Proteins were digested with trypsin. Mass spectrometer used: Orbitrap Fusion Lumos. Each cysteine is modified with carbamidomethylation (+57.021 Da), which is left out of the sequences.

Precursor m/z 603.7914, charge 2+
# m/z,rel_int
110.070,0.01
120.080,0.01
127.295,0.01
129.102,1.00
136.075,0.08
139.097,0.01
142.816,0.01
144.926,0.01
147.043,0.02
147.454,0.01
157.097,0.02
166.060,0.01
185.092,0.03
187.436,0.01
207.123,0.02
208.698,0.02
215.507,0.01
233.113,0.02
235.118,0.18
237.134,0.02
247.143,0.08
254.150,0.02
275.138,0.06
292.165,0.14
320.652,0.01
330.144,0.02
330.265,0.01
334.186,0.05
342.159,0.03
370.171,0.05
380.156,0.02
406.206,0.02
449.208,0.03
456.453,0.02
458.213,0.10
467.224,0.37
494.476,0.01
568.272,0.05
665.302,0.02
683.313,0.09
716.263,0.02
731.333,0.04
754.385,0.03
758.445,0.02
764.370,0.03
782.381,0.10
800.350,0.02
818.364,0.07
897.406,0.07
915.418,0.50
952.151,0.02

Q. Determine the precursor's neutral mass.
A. Using (m/z − 1.00728) × 2, the mass is 1205.568 Da.

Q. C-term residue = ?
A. Residue: aspartate (D).

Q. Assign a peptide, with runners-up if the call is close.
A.
* YKPSYTPHVD | near certain, 99%

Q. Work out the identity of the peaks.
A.
110.070: Imm-H
136.075: Imm-Y
157.097: int PS-CO
185.092: int PS
207.123: int PH-CO
233.113: y2
235.118: int PH
237.134: int HV
275.138: b2-NH3
292.165: b2
334.186: int PHV
370.171: y3
449.208: y4-H2O
458.213: y8++
467.224: y4
568.272: y5
683.313: int PSYTPH
731.333: y6
800.350: y7-H2O
818.364: y7
897.406: y8-H2O
915.418: y8

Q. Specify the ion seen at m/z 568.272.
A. The peak at m/z 568.272 comes from y5, that is, the last 5 residues (TPHVD), charge 1+.